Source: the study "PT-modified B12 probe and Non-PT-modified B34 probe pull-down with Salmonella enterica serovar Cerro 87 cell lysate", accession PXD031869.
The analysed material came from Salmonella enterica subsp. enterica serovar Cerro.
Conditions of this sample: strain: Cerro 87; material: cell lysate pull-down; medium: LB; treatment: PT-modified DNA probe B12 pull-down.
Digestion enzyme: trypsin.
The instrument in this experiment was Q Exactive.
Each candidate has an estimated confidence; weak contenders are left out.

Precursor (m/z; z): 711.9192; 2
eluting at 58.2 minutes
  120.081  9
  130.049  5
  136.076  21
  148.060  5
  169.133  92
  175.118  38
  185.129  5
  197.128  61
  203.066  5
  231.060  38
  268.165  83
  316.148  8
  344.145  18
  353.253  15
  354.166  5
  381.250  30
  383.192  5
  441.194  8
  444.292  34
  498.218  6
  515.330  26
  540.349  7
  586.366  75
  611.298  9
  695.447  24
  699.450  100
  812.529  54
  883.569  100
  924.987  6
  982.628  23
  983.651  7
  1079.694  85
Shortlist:
  DDLPVAILAAGLVR: 99%
Mods: none | Formula: C64H111N17O19 | Precursor error: -0.3 ppm | Intensity explained: 89% | Backbone bonds with an ion: 10 of 13 | Protein: DeoR family transcriptional regulator (A6E75_21895, A0A2T9Q3G4) | Position in protein: 81-94 | Species: Salmonella enterica | Observed mass: 1421.824 Da | Residues whose order the peaks leave open: G11-V13
Identified fragments:
  120.081  9 "none"
  130.049  5 "none"
  136.076  21 "none"
  148.060  5 "none"
  169.133  92 "int PV-CO"
  175.118  38 "y1"
  185.129  5 "int AI"
  197.128  61 "int PV"
  203.066  5 "a2"
  231.060  38 "b2"
  268.165  83 "int PVA"
  316.148  8 "a3"
  344.145  18 "b3"
  353.253  15 "none"
  354.166  5 "none"
  381.250  30 "int LPVA"
  383.192  5 "none"
  441.194  8 "b4"
  444.292  34 "y4"
  498.218  6 "none"
  515.330  26 "y5"
  540.349  7 "y11^2"
  586.366  75 "y6"
  611.298  9 "b6"
  695.447  24 "none"
  699.450  100 "y7"
  812.529  54 "y8"
  883.569  100 "y9"
  924.987  6 "none"
  982.628  23 "y10"
  983.651  7 "none"
  1079.694  85 "y11"